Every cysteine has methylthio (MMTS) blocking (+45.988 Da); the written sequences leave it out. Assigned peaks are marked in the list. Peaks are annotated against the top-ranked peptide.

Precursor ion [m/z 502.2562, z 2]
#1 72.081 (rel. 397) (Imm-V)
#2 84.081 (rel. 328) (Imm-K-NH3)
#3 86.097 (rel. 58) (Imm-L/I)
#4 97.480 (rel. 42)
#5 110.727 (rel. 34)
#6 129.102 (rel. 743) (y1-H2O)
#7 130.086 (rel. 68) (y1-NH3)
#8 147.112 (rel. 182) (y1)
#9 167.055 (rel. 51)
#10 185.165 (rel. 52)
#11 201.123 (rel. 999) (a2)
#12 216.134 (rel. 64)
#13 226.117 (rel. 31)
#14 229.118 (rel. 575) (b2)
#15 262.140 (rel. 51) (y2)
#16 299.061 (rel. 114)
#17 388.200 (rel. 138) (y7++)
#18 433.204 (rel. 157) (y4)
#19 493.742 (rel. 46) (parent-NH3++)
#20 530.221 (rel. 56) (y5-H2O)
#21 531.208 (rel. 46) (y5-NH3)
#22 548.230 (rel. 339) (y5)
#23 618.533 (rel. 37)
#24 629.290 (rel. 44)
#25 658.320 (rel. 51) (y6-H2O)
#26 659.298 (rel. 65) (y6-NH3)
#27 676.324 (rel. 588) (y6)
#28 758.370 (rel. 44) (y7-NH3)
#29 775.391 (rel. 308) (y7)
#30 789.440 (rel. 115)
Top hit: DLVKDGNDK
Estimated confidence: near certain, 99%
Chemical formula: C41H70N12O17
Monoisotopic mass: 1002.4982 Da
Precursor mass error: -0.3 ppm
Share of listed intensity explained: 90%
Bond coverage: 6 of 8
Precursor neutral mass: 1002.498 Da
Stretches of unproven order: D1-L2, G6-N7

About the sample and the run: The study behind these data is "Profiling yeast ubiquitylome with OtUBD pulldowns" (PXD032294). Origin (species): Saccharomyces cerevisiae. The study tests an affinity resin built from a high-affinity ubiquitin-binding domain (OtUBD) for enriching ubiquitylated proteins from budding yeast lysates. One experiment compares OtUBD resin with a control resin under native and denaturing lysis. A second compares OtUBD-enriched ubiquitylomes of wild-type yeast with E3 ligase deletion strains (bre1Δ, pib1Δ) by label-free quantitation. Sample conditions: material: whole cell lysate, affinity pulldown eluate; medium: YPD; time: mid-exponential phase. Digested with trypsin. Mass spectrometer used: Q Exactive.